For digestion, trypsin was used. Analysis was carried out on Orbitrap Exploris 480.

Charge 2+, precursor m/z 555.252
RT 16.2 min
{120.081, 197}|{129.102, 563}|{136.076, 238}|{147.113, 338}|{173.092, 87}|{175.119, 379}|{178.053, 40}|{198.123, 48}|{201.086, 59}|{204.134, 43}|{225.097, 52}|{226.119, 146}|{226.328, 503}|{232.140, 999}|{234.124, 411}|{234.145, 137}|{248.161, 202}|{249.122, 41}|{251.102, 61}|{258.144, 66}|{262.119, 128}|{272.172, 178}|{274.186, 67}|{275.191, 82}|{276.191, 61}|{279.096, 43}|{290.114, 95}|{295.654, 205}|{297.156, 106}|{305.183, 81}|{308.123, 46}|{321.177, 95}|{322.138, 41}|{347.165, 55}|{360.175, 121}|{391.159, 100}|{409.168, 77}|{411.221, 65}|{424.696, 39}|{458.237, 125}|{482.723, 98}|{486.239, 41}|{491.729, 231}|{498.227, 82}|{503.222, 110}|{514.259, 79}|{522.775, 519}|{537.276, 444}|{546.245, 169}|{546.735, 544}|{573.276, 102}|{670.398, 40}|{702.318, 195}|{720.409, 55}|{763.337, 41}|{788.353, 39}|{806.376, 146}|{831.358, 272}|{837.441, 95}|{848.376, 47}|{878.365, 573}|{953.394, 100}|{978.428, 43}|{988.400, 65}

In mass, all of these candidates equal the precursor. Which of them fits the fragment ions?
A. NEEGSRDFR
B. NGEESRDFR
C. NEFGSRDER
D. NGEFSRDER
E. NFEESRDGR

E fits best. b and y ions that find a matching peak: 3 for A, 3 for B, 4 for C, 2 for D and 11 for E.

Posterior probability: 99%
Marked peaks: {"120.081": "imm(F)", "175.119": "y(1)", "232.140": "y(2)", "234.124": "a(2)", "262.119": "b(2)", "295.654": "y(5)²⁺", "347.165": "y(3)", "360.175": "y(6)²⁺", "391.159": "b(3)", "424.696": "y(7)²⁺", "486.239": "y(4)-NH3", "498.227": "y(8)²⁺", "546.245": "p-H2O²⁺", "546.735": "p-NH3²⁺", "573.276": "y(5)-NH3", "702.318": "y(6)-NH3", "763.337": "b(6)", "831.358": "y(7)-NH3", "878.365": "b(7)", "978.428": "y(8)-NH3"}